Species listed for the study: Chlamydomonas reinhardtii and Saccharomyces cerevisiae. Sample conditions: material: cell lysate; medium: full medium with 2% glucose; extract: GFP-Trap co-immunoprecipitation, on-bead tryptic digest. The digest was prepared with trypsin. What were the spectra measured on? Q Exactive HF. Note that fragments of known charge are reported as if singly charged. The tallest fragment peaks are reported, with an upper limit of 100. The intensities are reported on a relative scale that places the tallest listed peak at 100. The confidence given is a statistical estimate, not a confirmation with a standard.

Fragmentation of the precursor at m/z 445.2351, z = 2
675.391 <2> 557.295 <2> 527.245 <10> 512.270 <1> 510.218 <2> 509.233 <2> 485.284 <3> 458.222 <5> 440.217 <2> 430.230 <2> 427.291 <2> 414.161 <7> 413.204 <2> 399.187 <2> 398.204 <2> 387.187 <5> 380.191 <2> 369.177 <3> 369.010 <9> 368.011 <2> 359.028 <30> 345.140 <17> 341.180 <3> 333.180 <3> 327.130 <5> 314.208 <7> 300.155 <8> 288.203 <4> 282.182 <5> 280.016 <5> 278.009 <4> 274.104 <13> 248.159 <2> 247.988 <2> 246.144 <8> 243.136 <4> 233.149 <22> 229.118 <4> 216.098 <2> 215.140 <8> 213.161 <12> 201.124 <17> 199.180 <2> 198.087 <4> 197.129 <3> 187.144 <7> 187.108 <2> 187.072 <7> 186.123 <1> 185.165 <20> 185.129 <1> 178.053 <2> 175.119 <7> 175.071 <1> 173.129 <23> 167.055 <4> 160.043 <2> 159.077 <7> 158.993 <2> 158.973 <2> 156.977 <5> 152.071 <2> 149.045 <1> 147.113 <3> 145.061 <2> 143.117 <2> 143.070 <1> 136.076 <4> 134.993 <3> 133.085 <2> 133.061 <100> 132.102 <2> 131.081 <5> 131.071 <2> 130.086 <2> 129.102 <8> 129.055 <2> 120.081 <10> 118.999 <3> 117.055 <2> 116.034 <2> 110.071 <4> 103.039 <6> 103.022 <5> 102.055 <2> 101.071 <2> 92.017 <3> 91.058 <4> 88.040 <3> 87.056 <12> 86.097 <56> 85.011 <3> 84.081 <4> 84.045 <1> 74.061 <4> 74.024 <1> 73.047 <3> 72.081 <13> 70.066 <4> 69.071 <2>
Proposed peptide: ASGEIVSIN (confident)
PTMs: none; Monoisotopic mass: 888.4553 Da; Precursor error: +0.4 ppm; Neutral mass: 888.456 Da; Peptide ends: one end was not made by the enzyme
Explained peaks: 72.081 imm V | 84.045 imm E-H2O | 86.097 imm L/I | 87.056 imm N | 102.055 imm E | 116.034 y(1)-NH3+ | 131.081 a(2)+ | 133.061 y(1)+ | 159.077 b(2)+ | 198.087 b(3)-H2O+ | 216.098 b(3)+ | 229.118 y(2)-NH3+ | 246.144 y(2)+ | 274.104 internal SGE | 300.155 internal GEI | 327.130 b(4)-H2O+ | 333.180 y(3)+ | 345.140 b(4)+ | 387.187 internal SGEI | 430.230 a(5)+ | 440.217 b(5)-H2O+ | 458.222 b(5)+ | 557.295 b(6)+